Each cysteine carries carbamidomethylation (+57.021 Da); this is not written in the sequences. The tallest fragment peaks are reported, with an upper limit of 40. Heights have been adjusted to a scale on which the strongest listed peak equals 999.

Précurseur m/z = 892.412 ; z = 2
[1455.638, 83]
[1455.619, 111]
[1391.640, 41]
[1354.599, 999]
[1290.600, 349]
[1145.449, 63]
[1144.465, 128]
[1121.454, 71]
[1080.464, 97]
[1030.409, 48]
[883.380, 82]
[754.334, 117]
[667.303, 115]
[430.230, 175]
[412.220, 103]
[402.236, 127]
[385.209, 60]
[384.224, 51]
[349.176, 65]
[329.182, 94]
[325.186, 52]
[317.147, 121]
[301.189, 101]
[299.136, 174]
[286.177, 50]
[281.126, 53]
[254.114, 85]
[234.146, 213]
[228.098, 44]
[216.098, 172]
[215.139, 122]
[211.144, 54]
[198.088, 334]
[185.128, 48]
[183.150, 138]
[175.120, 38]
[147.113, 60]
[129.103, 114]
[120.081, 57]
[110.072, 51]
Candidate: GSALTPINM(ox)ESGNFDSK
Posterior probability: 99%
Chemical formula: C74H118N20O29S
Calculated mass: 1782.8094 Da
Share of listed intensity explained: 82%
Bond coverage: 11 of 16
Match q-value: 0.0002
Protein's organism: Trypanosoma brucei
Measured neutral mass: 1782.809 Da
Labelled peaks:
147.113,y1
234.146,y2
349.176,y3
667.303,y6
754.334,y7
883.380,y8
1030.409,y9
1144.465,y10
1354.599,y12
1455.638,y13
216.098,b3
329.182,b4
430.230,b5
129.103,y1-H2O
1080.464,y10-CH4SO
1290.600,y12-CH4SO
1391.640,y13-CH4SO
198.088,b3-H2O
412.220,b5-H2O
301.189,a4
402.236,a5
183.150,internal-PI-CO
185.128,internal-AL
211.144,internal-PI
215.139,internal-LT
286.177,internal-ALT
325.186,internal-PIN
120.081,imm(F)

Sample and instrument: The sample analysed here came from Trypanosoma brucei. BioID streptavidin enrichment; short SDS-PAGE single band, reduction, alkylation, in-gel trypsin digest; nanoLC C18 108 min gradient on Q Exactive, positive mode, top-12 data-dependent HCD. Sample details: material: cells; time: bloodstream form. Proteolysis was carried out with trypsin. The measurements were made on Q Exactive. Processing: isotope clusters collapsed and converted to charge 1; other peaks left as measured.